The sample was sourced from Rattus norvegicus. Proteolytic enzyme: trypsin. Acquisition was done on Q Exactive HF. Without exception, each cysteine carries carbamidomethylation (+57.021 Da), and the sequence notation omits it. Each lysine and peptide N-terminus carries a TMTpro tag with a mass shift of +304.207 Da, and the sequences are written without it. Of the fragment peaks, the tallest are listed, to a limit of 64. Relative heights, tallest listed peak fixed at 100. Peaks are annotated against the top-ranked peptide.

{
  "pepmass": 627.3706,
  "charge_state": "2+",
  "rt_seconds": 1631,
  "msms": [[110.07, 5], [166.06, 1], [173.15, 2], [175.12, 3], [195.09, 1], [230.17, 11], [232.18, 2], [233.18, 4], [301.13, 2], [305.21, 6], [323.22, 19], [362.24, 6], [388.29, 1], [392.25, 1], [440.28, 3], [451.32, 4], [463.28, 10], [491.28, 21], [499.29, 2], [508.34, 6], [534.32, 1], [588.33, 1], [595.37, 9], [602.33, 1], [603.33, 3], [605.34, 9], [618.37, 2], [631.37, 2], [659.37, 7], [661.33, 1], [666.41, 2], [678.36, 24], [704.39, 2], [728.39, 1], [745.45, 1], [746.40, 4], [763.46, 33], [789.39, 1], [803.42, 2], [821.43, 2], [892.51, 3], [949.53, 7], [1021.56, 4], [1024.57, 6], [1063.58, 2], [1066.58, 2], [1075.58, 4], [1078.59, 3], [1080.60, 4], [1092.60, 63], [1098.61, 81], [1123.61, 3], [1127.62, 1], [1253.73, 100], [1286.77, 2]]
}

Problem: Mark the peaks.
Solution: [(451.32, "y1"), (508.34, "y2"), (595.37, "y3"), (666.41, "y4"), (763.46, "y5"), (892.51, "y6"), (362.24, "b1"), (491.28, "b2"), (588.33, "b3"), (659.37, "b4"), (746.40, "b5"), (803.42, "b6"), (745.45, "y5-H2O"), (728.39, "b5-H2O"), (463.28, "a2"), (631.37, "a4"), (618.37, "p-H2O++"), (1253.73, "p"), (305.21, "whole tag")]

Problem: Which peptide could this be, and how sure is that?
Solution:
* GEPASGK (99%)